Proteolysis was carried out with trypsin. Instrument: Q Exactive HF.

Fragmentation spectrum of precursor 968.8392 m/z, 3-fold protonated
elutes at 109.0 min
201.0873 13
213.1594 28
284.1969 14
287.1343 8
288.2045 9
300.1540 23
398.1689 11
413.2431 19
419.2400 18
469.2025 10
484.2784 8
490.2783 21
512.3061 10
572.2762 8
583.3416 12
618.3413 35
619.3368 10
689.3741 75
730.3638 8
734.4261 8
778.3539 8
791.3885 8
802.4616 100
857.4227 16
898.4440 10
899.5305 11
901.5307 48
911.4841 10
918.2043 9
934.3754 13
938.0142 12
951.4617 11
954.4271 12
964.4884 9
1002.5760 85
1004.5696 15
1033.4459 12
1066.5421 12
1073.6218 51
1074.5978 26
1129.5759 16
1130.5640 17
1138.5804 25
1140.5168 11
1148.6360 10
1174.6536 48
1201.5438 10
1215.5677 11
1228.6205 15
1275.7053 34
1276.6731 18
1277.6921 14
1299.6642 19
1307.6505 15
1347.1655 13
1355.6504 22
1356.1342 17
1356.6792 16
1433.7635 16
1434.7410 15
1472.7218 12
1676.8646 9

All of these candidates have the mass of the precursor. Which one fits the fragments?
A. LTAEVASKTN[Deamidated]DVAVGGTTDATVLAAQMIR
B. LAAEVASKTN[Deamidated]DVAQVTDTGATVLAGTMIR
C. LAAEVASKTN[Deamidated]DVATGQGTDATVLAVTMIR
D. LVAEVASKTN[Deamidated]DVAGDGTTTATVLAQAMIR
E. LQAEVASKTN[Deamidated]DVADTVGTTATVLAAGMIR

LVAEVASKTN[Deamidated]DVAGDGTTTATVLAQAMIR, labeled D. Matched b and y fragment ions: 8 for A, 3 for B, 4 for C, 23 for D and 4 for E.

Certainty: high, 90%
Fragment matches:
int AE: 201.0873
b2: 213.1594
b3: 284.1969
y2: 288.2045
int VAE: 300.1540
b4: 413.2431
y3: 419.2400
y4: 490.2783
b5: 512.3061
b6: 583.3416
y5: 618.3413
y6: 689.3741
y7: 802.4616
b18-NH3^2: 857.4227
b9: 899.5305
y8: 901.5307
y9: 1002.5760
y10: 1073.6218
b11: 1129.5759
y11: 1174.6536
b12: 1228.6205
y12: 1275.7053
b13: 1299.6642
b14: 1356.6792
y14: 1433.7635
y17: 1676.8646